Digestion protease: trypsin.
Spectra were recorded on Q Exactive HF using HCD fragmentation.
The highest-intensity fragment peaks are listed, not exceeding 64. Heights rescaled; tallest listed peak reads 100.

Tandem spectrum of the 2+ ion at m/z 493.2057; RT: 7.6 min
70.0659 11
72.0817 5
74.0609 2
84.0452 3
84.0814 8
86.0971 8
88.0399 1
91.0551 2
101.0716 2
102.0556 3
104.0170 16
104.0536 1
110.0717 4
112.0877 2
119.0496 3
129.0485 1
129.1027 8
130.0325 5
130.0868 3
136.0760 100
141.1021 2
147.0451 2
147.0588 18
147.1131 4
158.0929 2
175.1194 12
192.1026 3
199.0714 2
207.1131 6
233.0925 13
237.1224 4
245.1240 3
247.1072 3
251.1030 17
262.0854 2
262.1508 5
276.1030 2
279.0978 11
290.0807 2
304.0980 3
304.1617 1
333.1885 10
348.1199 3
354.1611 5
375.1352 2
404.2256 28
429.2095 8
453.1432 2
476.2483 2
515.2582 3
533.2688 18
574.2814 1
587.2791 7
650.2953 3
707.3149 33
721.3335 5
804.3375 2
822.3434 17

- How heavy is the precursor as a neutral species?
  First m/z − 1.00728, then × 2: 984.397 Da.

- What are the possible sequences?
  YDC[Propionamide]EAASR (confidence 99%)

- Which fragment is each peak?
  84.0452 imm. E-H2O, 88.0399 imm. D, 102.0556 imm. E, 112.0877 imm. R-NH3, 136.0760 imm. Y, 158.0929 y1-NH3+, 175.1194 y1+, 245.1240 y2-NH3+, 251.1030 a2+, 262.0854 int(DC[Propionamide]-CO), 262.1508 y2+, 276.1030 int(C[Propionamide]E-CO), 279.0978 b2+, 290.0807 int(DC[Propionamide]), 304.0980 int(C[Propionamide]E), 333.1885 y3+, 354.1611 y6++, 375.1352 int(C[Propionamide]EA), 404.2256 y4+, 453.1432 b3+, 515.2582 y5-H2O+, 533.2688 y5+, 707.3149 y6+, 804.3375 y7-H2O+, 822.3434 y7+

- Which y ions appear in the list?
  y1, y2, y3, y4, y5, y6 and y7.